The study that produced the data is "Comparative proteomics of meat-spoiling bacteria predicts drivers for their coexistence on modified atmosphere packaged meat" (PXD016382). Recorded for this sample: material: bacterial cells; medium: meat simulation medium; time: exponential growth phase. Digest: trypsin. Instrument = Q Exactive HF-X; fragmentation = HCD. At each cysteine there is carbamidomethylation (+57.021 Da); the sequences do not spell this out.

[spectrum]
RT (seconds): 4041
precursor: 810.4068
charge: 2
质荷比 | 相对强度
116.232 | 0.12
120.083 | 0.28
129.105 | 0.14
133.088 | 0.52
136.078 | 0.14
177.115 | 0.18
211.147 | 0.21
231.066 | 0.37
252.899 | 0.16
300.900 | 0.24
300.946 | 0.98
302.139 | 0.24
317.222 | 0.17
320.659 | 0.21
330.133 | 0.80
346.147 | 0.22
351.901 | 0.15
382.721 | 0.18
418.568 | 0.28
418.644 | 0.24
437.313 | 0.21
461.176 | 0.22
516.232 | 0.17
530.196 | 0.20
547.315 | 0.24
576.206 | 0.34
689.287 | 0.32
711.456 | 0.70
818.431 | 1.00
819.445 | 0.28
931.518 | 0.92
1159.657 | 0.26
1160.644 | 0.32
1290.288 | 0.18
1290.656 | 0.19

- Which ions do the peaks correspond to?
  {"317.222": "y3 +LGK", "547.315": "y5 +TE", "818.431": "y8 +GDV", "931.518": "y9 +I", "231.066": "b2 +DD", "330.133": "b3 +V", "461.176": "b4 +M", "576.206": "b5 +D", "689.287": "b6 +I", "129.105": "y1-H2O", "302.139": "a3", "346.147": "int(DVM)"}

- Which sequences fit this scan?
  DDVMDIIGDVTELGK 0.99

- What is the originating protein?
  Farnesyl diphosphate synthase (CKN69_12615, A0A7Z8G3A2, Carnobacterium divergens), residues 219 to 233.